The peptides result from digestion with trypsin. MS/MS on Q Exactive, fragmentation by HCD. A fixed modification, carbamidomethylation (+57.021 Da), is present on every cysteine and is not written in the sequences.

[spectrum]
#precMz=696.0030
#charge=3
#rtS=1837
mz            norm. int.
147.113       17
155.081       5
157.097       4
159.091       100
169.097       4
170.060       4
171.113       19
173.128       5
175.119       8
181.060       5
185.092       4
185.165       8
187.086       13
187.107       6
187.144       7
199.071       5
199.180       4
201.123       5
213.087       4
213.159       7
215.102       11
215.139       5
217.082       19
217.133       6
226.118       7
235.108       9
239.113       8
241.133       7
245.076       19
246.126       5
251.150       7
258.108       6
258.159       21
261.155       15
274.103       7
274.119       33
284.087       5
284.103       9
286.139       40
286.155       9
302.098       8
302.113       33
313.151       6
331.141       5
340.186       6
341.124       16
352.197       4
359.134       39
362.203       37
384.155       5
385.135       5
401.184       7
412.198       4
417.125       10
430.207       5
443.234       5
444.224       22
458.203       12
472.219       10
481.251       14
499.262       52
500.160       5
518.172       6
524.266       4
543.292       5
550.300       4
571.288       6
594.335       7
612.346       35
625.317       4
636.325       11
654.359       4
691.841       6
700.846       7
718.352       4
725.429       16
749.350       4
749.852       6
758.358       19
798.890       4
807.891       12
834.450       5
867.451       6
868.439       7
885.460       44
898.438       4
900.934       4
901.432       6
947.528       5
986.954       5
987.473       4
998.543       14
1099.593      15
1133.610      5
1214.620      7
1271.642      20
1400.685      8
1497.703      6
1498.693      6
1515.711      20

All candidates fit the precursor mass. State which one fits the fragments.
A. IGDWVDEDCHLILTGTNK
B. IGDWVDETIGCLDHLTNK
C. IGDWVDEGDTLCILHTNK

C, which is IGDWVDEGDTLCILHTNK.

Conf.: confident, 99%
Fragment annotation:
147.113	y1
261.155	y2
362.203	y3
499.262	y4
612.346	y5
725.429	y6
885.460	y7
443.234	y7++
998.543	y8
1099.593	y9
550.300	y9++
1214.620	y10
1271.642	y11
636.325	y11++
1400.685	y12
700.846	y12++
1515.711	y13
758.358	y13++
807.891	y14++
900.934	y15++
986.954	y17++
171.113	b2
286.139	b3
472.219	b4
571.288	b5
481.251	y4-H2O
594.335	y5-H2O
867.451	y7-H2O
868.439	y7-NH3
691.841	y12-H2O++
1497.703	y13-H2O
1498.693	y13-NH3
749.350	y13-H2O++
749.852	y13-NH3++
798.890	y14-H2O++
444.224	a4
543.292	a5
187.107	int VD-CO
187.144	int TL-CO
199.071	int DT-H2O
215.102	int VD
215.139	int TL
217.082	int DT
239.113	int HT
245.076	int DE
251.150	int LH
258.159	int WV-CO
274.103	int GDT
274.119	int DW-CO
284.087	int DEG-H2O
286.155	int WV
302.098	int DEG
302.113	int DW
352.197	int LHT
359.134	int GDW
401.184	int DWV
417.125	int DEGD
458.203	int GDWV
524.266	int CILH
159.091	immonium W
901.432	y15++ isotope